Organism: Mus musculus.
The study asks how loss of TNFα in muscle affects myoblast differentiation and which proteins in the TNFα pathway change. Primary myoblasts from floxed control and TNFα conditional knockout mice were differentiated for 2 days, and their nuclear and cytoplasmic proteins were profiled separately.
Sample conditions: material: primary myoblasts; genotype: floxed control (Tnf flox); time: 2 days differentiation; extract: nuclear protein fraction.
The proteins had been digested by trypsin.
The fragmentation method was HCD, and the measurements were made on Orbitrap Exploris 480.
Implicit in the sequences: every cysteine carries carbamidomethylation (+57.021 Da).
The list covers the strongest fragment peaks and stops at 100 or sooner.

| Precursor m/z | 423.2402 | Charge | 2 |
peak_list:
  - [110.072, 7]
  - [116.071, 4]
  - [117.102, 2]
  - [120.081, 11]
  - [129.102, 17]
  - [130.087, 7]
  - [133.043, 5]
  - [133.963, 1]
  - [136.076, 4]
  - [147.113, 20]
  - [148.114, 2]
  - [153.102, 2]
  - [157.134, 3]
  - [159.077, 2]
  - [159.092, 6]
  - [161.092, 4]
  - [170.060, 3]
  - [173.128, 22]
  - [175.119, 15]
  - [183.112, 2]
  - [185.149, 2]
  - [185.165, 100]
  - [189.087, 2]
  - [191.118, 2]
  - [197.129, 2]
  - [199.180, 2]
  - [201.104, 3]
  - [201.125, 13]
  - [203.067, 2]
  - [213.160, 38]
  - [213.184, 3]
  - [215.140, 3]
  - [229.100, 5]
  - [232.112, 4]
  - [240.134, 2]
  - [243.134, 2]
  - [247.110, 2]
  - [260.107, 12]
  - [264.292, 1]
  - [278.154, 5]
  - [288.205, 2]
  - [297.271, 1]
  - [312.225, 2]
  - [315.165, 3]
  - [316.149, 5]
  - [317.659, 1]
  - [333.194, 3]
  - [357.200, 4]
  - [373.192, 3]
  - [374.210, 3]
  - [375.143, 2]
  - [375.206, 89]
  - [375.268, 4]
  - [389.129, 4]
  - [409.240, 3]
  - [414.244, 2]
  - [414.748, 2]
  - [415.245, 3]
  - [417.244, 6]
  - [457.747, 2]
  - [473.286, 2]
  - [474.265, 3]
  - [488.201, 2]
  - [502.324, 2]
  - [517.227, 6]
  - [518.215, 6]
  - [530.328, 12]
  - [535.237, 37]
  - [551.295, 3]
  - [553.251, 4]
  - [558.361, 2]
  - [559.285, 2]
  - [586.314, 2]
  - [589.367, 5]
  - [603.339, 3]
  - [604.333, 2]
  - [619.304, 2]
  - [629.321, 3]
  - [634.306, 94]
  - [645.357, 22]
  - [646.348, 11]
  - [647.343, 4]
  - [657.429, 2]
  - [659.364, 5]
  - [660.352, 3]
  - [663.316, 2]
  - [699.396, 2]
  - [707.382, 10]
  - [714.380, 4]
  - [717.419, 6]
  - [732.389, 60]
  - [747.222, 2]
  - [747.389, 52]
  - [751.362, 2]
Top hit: ISDLIER [0.65]; another sequence or form [0.35]
Observed mass: 844.466 Da
Identified fragments:
a2: 173.13
y1: 175.12
b2-H2O: 183.11
b2: 201.13
b3: 316.15
y3: 417.24
y4: 530.33
y5: 645.36
y6-H2O: 714.38
y6: 732.39